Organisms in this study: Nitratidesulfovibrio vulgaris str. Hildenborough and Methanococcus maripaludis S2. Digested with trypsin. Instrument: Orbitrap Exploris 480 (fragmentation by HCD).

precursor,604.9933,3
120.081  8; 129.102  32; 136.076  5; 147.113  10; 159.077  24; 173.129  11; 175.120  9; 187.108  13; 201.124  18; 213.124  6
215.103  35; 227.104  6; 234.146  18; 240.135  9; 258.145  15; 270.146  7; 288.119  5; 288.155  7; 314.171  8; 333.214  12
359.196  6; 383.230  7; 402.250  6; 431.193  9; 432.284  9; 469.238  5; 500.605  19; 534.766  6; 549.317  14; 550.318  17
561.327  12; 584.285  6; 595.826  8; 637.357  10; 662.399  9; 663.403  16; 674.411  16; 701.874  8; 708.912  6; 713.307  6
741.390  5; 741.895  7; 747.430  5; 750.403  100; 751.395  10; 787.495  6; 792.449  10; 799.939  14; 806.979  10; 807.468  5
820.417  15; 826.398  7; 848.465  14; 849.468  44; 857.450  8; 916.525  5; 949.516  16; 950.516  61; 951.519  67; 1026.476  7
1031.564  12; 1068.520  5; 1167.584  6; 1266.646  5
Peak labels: y1 +K (147.113) | y2 +S (234.146) | y3 +V (333.214) | y4 +V (432.284) | y5 +E (561.327) | y6 +L (674.411) | y7 +I (787.495) | y9 +DE (1031.564) | y11(2+) +NK (637.357) | y12(2+) +E (701.874) | y13(2+) +P (750.403) | y13(3+) (500.605) | y14(2+) +V (799.939) | y15(2+) +D (857.450) | b2 +VD (215.103) | b3 +V (314.171) | b9 (1026.476) | y1-H2O (129.102) | y13-NH3(2+) (741.895) | a2 (187.108)
Top hit: VDVPENKDEILEVVSK 0.99
Elemental formula: C79H133N19O29 | Intensity explained: 40% | Backbone bonds with an ion: 13 of 15 | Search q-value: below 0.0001 | Species: Methanococcus maripaludis
Probable second peptide in the scan: TGVTGEIFQVR, charge 2, m/z 603.83; its peaks: b2 (159.077) | y1 (175.120) | b3 (258.145) | b4 (359.196) | y3 (402.250) | y4 (549.317) | y5 (662.399) | y7 (848.465) | y8 (949.516)